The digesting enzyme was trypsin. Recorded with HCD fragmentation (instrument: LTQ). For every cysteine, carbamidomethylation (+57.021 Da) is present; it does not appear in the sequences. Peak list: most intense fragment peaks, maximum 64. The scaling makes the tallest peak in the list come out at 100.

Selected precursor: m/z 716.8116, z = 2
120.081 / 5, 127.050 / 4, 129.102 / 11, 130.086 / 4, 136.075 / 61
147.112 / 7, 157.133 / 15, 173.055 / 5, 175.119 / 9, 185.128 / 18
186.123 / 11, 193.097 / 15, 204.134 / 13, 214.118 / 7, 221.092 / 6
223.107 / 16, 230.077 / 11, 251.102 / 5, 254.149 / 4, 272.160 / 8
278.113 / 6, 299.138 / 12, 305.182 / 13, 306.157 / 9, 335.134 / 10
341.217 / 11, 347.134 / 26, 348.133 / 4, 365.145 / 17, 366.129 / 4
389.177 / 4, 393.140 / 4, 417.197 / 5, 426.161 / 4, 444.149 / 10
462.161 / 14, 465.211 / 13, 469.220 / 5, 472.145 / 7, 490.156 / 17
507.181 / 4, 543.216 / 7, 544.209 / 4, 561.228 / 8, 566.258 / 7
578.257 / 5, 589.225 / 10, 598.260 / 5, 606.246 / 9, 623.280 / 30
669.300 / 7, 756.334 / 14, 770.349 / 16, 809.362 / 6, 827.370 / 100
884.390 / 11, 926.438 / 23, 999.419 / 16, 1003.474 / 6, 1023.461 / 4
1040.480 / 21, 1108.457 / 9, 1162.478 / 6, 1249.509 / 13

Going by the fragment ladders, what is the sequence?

The precursor's neutral mass is 1431.609 Da, given m/z 716.8116 and charge 2+.

Stepping through the y ions from the C-terminus, beginning from water plus a proton (19.018):
y1 147.112: +128.094 = K
y2 204.134: +57.022 = G
y3 305.182: +101.048 = T
y4 465.211: +160.029 = C(+57.02)
y5 566.258: +101.047 = T
y6 623.280: +57.022 = G
y7 770.349: +147.069 = F
y8 827.370: +57.021 = G
y9 926.438: +99.068 = V
y10 1040.480: +114.042 = N
What is left from the last y ion to MH+: 392.14 = a stretch of undetermined residues

Starting from a proton (1.007), the b series reads from the N-terminus:
b2 173.055: +172.048 = a gap consistent with D + G
b3 230.077: +57.022 = G
b4 393.140: +163.063 = Y
b5 507.181: +114.041 = N
b6 606.246: +99.065 = V

That gives [172.048 Da]GYNVGFGTCTGK; these steps do not settle the rest.

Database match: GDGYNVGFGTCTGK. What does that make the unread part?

Gap 172.048 -> GD (172.048)
Whole peptide: calculated 1431.609 Da, measured 1431.609.

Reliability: confident
Fragment annotation: y1 +K 147.112, y2 +G 204.134, y3 +T 305.182, y4 +C 465.211, y5 +T 566.258, y6 +G 623.280, y7 +F 770.349, y8 +G 827.370, y9 +V 926.438, y10 +N 1040.480, b2 +GD 173.055, b3 +G 230.077, b4 +Y 393.140, b5 +N 507.181, b6 +V 606.246, y1-H2O 129.102, y1-NH3 130.086, y2-H2O 186.123, y8-H2O 809.362, y10-NH3 1023.461, b5-NH3 490.156, b6-NH3 589.225, a4 365.145, a6 578.257, GY-CO internal 193.097, NV internal 214.118, GY internal 221.092, YN internal 278.113, GYN internal 335.134, imm(F) 120.081, imm(Y) 136.075